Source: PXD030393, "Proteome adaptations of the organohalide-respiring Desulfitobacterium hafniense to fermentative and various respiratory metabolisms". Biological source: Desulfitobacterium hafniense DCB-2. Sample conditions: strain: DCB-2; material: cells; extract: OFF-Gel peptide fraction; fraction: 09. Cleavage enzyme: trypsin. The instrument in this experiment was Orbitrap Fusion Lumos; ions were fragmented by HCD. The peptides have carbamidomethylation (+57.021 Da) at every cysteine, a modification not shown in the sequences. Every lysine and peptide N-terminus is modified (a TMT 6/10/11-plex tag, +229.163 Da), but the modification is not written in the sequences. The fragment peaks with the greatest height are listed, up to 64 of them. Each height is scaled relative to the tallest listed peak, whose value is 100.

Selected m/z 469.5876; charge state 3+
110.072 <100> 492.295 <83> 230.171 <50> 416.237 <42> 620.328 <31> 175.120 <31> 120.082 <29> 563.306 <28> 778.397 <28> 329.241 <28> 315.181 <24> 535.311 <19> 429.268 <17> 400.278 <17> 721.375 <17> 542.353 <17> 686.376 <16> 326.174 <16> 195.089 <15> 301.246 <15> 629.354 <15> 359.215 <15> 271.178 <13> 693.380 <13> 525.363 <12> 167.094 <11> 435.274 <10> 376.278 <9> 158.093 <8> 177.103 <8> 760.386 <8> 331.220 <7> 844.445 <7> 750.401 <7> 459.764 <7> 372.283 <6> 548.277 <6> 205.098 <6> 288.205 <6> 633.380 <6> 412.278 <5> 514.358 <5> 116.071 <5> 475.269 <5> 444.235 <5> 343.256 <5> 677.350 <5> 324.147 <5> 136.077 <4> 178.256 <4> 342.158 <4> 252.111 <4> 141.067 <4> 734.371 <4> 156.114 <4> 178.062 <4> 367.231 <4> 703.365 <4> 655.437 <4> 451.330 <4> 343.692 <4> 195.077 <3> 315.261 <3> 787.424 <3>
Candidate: EGFGTGHGFLR, 0.99
Modifications: only the fixed ones | Elemental formula: C61[13C]4H96N17[15N]O17 | Calculated monoisotopic mass: 1405.7305 Da | Precursor error: +7.4 ppm | Bonds covered: 10 of 10 | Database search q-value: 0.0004 | Protein match: Anaerobic ribonucleoside-triphosphate reductase (Dhaf_0351, B8G1P5) | Location: 189-199 | Precursor neutral mass: 1405.741 Da | Order not fixed by the main ion series: none
Labelled peaks: 110.072 = Imm-H | 120.082 = Imm-F | 158.093 = y1-NH3 | 167.094 = internal-GH-CO | 175.120 = y1 | 177.103 = internal-GF-CO | 195.089 = internal-GH | 205.098 = internal-GF | 230.171 = tag ion | 252.111 = internal-GHG | 271.178 = y2-NH3 | 288.205 = y2 | 315.181 = y5²⁺ | 331.220 = a1 | 342.158 = internal-HGF | 343.692 = y6²⁺ | 359.215 = b1 | 416.237 = b2 | 435.274 = y3 | 475.269 = y4-NH3 | 492.295 = y4 | 535.311 = a3 | 563.306 = b3 | 620.328 = b4 | 629.354 = y5 | 686.376 = y6 | 693.380 = a5 | 703.365 = b5-H2O | 721.375 = b5 | 750.401 = a6 | 760.386 = b6-H2O | 778.397 = b6 | 787.424 = y7 | 844.445 = y8